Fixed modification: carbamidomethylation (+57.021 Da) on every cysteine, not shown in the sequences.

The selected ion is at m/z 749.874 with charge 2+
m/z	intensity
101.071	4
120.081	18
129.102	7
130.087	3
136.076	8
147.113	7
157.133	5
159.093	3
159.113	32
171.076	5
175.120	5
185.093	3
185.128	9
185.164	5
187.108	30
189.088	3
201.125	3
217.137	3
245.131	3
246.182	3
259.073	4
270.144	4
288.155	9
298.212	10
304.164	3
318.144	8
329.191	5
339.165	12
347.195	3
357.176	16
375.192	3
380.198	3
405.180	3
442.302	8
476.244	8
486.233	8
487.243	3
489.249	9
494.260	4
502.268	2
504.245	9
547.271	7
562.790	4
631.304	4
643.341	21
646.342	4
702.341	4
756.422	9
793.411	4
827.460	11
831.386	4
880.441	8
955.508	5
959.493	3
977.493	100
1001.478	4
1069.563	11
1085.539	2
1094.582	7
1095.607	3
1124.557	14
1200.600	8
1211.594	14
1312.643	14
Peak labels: 120.081 imm(F) | 129.102 y1-H2O | 130.087 y1-NH3 | 147.113 y1 | 159.113 a2 | 171.076 int TS-H2O | 185.093 int PS | 187.108 b2 | 189.088 int TS | 201.125 int VT | 270.144 b3-H2O | 288.155 b3 | 347.195 y3 | 357.176 b4-H2O | 375.192 b4 | 489.249 y9^2 | 502.268 int PSFVA | 504.245 b5-H2O | 547.271 y5 | 562.790 y10^2 | 631.304 int PSFVAE | 646.342 y6 | 793.411 y7 | 880.441 y8 | 959.493 y9-H2O | 977.493 y9 | 1124.557 y10 | 1211.594 y11 | 1312.643 y12
First choice: SVTSFPSFVAEAEK
ID confidence: 0.99
PTMs: none; Calculated monoisotopic mass: 1497.7351 Da; Matched intensity: 61%; Observed mass: 1497.733 Da; Order not fixed by the main ion series: S1-V2, A10-E11, A12-E13
Apparently also in the isolation window: AIIMNQALPIEER, charge 2, m/z 749.41; its peaks: 175.120 y1 | 185.128 b2 | 298.212 b3 | 304.164 y2 | 643.341 y5 | 756.422 y6 | 827.460 y7 | 1069.563 y9 | 1200.600 y10

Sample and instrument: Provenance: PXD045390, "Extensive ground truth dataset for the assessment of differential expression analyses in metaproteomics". Enzymatic digestion was performed using trypsin. The mass spectrometer used was Orbitrap Exploris 480, with HCD as the fragmentation method.